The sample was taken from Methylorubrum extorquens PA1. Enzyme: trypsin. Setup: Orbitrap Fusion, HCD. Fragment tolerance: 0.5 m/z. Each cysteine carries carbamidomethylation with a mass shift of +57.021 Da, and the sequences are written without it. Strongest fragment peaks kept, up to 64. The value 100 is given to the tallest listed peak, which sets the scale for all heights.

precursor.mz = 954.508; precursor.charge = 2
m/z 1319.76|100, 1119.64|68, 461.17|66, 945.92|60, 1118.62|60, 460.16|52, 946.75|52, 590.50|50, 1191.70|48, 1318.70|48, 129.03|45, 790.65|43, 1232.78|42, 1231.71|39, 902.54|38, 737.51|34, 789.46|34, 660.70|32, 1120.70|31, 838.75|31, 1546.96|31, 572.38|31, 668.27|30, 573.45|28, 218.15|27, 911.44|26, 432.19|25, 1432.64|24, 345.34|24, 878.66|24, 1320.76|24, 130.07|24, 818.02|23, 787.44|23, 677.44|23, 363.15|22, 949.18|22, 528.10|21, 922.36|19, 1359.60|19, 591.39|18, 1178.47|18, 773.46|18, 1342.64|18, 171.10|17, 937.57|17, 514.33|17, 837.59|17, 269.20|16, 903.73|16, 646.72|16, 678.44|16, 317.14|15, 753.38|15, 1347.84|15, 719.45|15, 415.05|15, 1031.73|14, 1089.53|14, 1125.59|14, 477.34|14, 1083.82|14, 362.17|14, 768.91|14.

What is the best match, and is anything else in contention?
KAYNLSLSELAEQSGVAK
Conf.: very high, 99%

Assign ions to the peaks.
y2 at 218.15 | y3 at 317.14 | y5 at 461.17 | y8 at 789.46 | y9 at 902.54 | y10 at 1031.73 | y11 at 1118.62 | y12 at 1231.71 | y13 at 1318.70 | b3 at 363.15 | b4 at 477.34 | b5 at 590.50 | b6 at 677.44 | b7 at 790.65 | b10 at 1119.64 | b12 at 1319.76 | b3-H2O at 345.34 | b4-NH3 at 460.16 | b5-H2O at 572.38 | b7-NH3 at 773.46 | precursor-H2O(2+) at 945.92 | b5 13C at 591.39 | y9 13C at 903.73 | b10 13C at 1120.70 | b12 13C at 1320.76

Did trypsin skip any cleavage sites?
Missed sites: 1, after K1.